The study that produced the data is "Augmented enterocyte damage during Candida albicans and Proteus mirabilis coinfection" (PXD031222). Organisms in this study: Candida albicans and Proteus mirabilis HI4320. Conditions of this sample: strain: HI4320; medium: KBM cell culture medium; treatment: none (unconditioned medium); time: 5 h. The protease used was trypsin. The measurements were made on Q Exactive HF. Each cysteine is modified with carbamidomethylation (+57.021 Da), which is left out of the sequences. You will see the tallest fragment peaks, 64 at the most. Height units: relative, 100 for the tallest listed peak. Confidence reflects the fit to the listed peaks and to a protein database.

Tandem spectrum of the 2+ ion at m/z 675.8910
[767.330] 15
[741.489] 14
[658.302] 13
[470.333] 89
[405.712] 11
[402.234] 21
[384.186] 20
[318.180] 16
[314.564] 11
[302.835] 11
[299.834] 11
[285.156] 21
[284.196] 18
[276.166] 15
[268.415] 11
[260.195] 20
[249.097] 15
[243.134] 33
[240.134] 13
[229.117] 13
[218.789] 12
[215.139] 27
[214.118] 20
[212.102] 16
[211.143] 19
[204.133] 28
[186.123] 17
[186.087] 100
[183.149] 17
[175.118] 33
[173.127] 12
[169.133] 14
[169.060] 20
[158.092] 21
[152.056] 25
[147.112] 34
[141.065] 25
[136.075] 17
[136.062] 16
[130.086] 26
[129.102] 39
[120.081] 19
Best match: ANVNPNTAVPLLK
Estimated confidence: very strong, 99%
Not ruled out: none
Modifications: none
Calculated monoisotopic mass: 1349.7667 Da
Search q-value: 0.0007
Source protein: Dipeptide ABC transporter, ATP-binding protein (dppF, B4EZ83)
Protein's organism: Proteus mirabilis
Ion assignments:
mz,ion
147.112,y1
260.195,y2
470.333,y4
741.489,y7
186.087,b2
285.156,b3
129.102,y1-H2O
130.086,y1-NH3
169.060,b2-NH3
158.092,a2
384.186,internal-PNTA